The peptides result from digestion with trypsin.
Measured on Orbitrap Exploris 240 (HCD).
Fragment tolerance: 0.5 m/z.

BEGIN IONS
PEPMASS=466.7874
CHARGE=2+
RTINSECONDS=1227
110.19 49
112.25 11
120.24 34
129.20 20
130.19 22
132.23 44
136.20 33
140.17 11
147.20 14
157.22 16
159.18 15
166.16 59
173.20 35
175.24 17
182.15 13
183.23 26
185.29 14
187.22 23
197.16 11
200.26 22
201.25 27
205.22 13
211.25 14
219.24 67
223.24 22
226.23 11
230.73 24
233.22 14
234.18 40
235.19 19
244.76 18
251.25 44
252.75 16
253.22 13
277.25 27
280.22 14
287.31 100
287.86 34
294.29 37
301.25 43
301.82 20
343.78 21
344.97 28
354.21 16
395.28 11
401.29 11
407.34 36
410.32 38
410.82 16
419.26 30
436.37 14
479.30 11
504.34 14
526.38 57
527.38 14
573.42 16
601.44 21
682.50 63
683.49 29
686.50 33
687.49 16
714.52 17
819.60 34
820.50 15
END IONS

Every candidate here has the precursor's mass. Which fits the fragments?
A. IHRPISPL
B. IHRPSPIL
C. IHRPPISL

C

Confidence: 0.99
What each peak is: 110.19 is Imm-H, 132.23 is y1, 201.25 is y2-H2O, 219.24 is y2, 223.24 is a2, 233.22 is b2-H2O, 251.25 is b2, 301.25 is b5++, 407.34 is b3, 410.32 is y7++, 504.34 is b4, 526.38 is y5, 527.38 is y5 isotope, 601.44 is b5, 682.50 is y6, 683.49 is y6 isotope, 714.52 is b6, 819.60 is y7, 820.50 is y7 isotope